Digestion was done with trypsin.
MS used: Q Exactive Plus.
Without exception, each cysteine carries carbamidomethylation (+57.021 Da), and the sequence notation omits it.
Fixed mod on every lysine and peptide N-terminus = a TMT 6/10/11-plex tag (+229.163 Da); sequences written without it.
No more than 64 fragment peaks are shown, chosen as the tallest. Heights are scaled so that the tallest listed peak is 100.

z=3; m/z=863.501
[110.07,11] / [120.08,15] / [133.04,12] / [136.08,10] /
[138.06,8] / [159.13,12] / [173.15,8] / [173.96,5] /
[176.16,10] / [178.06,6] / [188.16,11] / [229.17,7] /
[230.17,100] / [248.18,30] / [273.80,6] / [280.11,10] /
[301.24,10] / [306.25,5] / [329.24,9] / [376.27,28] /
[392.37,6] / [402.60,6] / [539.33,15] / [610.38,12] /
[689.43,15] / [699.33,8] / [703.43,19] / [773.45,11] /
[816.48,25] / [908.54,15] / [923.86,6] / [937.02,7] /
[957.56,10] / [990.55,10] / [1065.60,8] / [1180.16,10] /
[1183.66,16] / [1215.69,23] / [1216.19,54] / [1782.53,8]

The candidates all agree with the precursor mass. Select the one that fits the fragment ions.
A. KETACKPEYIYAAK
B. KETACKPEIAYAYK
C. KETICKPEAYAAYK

B; KETACKPEIAYAYK.

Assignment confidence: 99%
Assignments: 230.17 intact tag; 376.27 y1; 816.48 b8^2+; 703.43 b6^2+; 1183.66 y8; 908.54 b10^2+; 539.33 y2; 610.38 y3; 133.04 immonium C(cam); 773.45 y4; 957.56 y6; 136.08 immonium Y; 937.02 y12^2+